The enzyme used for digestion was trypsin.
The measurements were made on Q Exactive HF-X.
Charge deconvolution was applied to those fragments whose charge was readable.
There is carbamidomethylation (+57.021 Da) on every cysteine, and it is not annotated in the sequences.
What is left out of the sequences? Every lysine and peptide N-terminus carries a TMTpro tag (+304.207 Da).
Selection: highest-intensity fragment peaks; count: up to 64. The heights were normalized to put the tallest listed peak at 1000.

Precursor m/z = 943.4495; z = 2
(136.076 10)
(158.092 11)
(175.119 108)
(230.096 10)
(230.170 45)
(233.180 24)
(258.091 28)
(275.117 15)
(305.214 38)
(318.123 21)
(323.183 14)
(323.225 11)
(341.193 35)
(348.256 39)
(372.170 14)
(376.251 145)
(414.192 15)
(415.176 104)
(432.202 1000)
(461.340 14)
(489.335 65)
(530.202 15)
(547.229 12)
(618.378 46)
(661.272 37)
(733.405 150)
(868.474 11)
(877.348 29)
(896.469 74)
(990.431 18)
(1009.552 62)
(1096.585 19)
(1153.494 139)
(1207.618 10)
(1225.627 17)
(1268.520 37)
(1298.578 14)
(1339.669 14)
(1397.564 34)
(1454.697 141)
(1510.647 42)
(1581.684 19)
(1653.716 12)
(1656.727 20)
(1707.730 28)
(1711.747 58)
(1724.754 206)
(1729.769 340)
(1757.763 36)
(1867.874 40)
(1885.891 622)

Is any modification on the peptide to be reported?
Negative.

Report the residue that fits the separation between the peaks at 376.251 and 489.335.
With a residue mass of 113.084, leucine or isoleucine (L/I) matches the gap of 113.084.

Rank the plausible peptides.
AIEDYLSENDPCR (prob. 0.99)

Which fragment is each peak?
175.119 [y1 +R]; 432.202 [y3 +PC]; 547.229 [y4 +D]; 661.272 [y5 +N]; 877.348 [y7 +SE]; 990.431 [y8 +L]; 1153.494 [y9 +Y]; 1268.520 [y10 +D]; 1397.564 [y11 +E]; 1510.647 [y12 +I]; 376.251 [b1 +A]; 489.335 [b2 +I]; 618.378 [b3 +E]; 733.405 [b4 +D]; 896.469 [b5 +Y]; 1009.552 [b6 +L]; 1096.585 [b7 +S]; 1225.627 [b8 +E]; 1339.669 [b9 +N]; 1454.697 [b10 +D]; 158.092 [y1-NH3]; 318.123 [y2-NH3]; 414.192 [y3-H2O]; 415.176 [y3-NH3]; 530.202 [y4-NH3]; 1207.618 [b8-H2O]; 348.256 [a1]; 461.340 [a2]; 868.474 [a5]; 1885.891 [precursor]; 230.096 [internal PC-CO]; 258.091 [internal PC]; 136.076 [imm(Y)]; 305.214 [whole tag]